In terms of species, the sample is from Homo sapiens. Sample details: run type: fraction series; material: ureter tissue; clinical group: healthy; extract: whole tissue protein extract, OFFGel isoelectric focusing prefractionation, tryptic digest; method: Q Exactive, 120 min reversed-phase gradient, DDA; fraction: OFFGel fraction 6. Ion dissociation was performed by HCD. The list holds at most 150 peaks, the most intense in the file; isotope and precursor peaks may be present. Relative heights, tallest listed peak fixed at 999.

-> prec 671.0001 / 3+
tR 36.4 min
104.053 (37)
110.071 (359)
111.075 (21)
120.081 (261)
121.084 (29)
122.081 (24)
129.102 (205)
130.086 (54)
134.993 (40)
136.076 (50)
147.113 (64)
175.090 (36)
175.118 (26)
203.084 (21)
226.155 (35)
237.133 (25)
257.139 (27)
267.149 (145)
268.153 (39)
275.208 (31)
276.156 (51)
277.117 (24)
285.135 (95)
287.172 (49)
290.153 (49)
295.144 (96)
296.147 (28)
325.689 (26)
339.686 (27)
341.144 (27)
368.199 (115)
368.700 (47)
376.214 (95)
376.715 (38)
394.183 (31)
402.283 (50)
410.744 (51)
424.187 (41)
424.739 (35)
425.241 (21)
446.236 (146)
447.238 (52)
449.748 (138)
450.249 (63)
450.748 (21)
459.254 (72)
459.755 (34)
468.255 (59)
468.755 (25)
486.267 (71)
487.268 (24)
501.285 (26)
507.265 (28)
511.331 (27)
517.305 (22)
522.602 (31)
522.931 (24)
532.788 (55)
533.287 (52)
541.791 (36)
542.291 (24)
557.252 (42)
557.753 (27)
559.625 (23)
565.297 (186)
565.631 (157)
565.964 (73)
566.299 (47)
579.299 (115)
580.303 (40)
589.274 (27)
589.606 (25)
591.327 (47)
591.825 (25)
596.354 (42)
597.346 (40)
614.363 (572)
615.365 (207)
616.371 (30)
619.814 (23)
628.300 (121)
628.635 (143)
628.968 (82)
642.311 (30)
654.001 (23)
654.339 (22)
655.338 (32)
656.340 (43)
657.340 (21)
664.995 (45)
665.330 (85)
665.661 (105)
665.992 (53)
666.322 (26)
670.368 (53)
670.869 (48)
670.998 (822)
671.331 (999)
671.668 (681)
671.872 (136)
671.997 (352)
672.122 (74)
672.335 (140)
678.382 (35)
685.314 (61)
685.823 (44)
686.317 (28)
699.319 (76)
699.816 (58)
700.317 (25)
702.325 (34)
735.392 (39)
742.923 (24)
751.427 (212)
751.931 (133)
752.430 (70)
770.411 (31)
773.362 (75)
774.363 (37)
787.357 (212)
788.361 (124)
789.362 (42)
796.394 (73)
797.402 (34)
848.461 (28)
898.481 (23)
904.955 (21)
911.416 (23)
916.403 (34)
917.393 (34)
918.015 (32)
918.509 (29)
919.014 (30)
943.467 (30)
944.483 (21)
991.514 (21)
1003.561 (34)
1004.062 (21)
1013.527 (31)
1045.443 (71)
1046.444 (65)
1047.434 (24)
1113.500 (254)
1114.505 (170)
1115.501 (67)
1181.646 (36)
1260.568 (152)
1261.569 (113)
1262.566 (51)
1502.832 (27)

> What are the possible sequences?
MADIRDAPQDFHPDRVK (very high, 99%)

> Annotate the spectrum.
147.113 [y1]; 402.283 [y3]; 517.305 [y4]; 614.363 [y5]; 751.427 [y6]; 376.214 [y6^2+]; 898.481 [y7]; 449.748 [y7^2+]; 1013.527 [y8]; 507.265 [y8^2+]; 619.814 [y10^2+]; 655.338 [y11^2+]; 565.297 [y14^3+]; 904.955 [y15^2+]; 203.084 [b2]; 702.325 [b6]; 773.362 [b7]; 1113.500 [b10]; 557.252 [b10^2+]; 1260.568 [b11]; 699.319 [b12^2+]; 129.102 [y1-H2O]; 130.086 [y1-NH3]; 596.354 [y5-H2O]; 175.090 [a2]; 664.995 [precursor-H2O^3+]; 665.330 [precursor-NH3^3+]; 670.998 [precursor^3+]; 257.139 [int. FH-CO]; 285.135 [int. FH]; 341.144 [int. PQD]; 468.255 [int. PDRV]; 104.053 [imm M]; 110.071 [imm H]; 120.081 [imm F]; 111.075 [imm H isotope]; 121.084 [imm F isotope]; 376.715 [y6^2+ isotope]; 450.249 [y7^2+ isotope]; 450.748 [y7^2+ 2nd isotope]; 557.753 [b10^2+ isotope]; 565.631 [y14^3+ isotope]; 565.964 [y14^3+ 2nd isotope]; 566.299 [y14^3+ 3rd isotope]; 615.365 [y5 isotope]; 616.371 [y5 2nd isotope]; 665.661 [precursor-NH3^3+ isotope]; 665.992 [precursor-NH3^3+ 2nd isotope]; 666.322 [precursor-NH3^3+ 3rd isotope]; 671.331 [precursor^3+ isotope]; 671.668 [precursor^3+ 2nd isotope]; 671.997 [precursor^3+ 3rd isotope]; 699.816 [b12^2+ isotope]; 700.317 [b12^2+ 2nd isotope]; 752.430 [y6 isotope]; 774.363 [b7 isotope]; 1114.505 [b10 isotope]; 1115.501 [b10 2nd isotope]; 1261.569 [b11 isotope]; 1262.566 [b11 2nd isotope]